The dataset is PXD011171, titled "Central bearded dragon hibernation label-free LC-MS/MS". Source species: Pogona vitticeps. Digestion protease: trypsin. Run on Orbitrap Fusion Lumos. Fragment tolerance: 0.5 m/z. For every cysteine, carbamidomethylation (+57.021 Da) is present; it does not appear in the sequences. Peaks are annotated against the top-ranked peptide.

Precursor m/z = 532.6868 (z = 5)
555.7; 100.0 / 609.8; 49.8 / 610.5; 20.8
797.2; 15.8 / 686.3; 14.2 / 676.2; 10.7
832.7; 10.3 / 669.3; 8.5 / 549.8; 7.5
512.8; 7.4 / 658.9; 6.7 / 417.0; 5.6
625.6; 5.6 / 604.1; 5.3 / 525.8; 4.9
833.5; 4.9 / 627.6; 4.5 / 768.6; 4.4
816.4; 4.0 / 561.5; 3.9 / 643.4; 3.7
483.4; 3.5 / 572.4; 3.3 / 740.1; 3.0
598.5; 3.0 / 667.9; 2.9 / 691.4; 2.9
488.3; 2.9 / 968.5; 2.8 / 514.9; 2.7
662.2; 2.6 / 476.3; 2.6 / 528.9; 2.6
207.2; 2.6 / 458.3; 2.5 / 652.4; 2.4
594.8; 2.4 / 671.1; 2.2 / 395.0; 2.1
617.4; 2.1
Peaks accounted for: 643.4 -> y6+, 483.4 -> y9++ +PPK, 561.5 -> y10++ +R, 676.2 -> y12++ +TK, 740.1 -> y13++ +Q, 797.2 -> y15++ +GG, 832.7 -> y16++ +A, 555.7 -> y16+++, 609.8 -> y17+++ +Y, 458.3 -> b4+, 572.4 -> b5+ +N, 686.3 -> b6+ +N, 669.3 -> b6-NH3+, 816.4 -> b7-NH3+
Proposed sequence: LQDTNNFYAGGQTKRPPKLGQIGR (prob. 0.99)
Calculated monoisotopic mass: 2658.3990 Da
Mass error: -0.5 ppm
Intensity explained: 67%
Bonds covered: 11 of 23
Protein match: Calcium/calmodulin-dependent protein kinase II inhibitor 1 (CAMK2N1, A0A6J0SK92)
Position in protein: 30-53
Taxon: Pogona vitticeps
Precursor neutral mass: 2658.398 Da